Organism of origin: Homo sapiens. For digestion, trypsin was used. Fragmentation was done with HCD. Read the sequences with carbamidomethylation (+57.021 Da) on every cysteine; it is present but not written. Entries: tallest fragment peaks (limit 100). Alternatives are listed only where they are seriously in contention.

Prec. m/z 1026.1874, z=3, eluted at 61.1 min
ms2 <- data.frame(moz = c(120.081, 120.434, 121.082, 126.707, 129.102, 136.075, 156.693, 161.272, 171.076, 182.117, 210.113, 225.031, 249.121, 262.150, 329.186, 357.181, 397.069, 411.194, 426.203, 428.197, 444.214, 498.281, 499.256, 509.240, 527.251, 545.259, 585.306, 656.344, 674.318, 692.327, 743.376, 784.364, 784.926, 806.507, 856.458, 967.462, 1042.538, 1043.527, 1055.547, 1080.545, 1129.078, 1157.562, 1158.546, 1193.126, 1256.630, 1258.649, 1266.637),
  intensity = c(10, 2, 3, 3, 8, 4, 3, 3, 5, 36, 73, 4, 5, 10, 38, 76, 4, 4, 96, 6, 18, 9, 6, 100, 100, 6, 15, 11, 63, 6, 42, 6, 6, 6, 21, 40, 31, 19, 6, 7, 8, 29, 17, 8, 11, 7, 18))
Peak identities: 120.081 is Imm-F, 136.075 is Imm-Y, 262.150 is y2+, 498.281 is y4+, 585.306 is y5+, 656.344 is y6+, 743.376 is y7+, 784.926 is y15++, 856.458 is y8+, 1042.538 is y10+, 1157.562 is y11+, 1256.630 is y12+
Sequences that fit: {"IPFSTFQFLYTYIAKVDGEISASHVSR": "fairly confident, 90%"}
Modified residues: none; Molecular formula: C144H214N34O41; Mass error: -9.8 ppm; Explained intensity: 20%; Bonds covered: 10 of 26; Source protein: Ropporin-1A (ROPN1, Q9HAT0); Protein positions: 156-182; Residues the ladder does not order: I1-Y12, I13-K15, G18-E19, H24-V25, S26-R27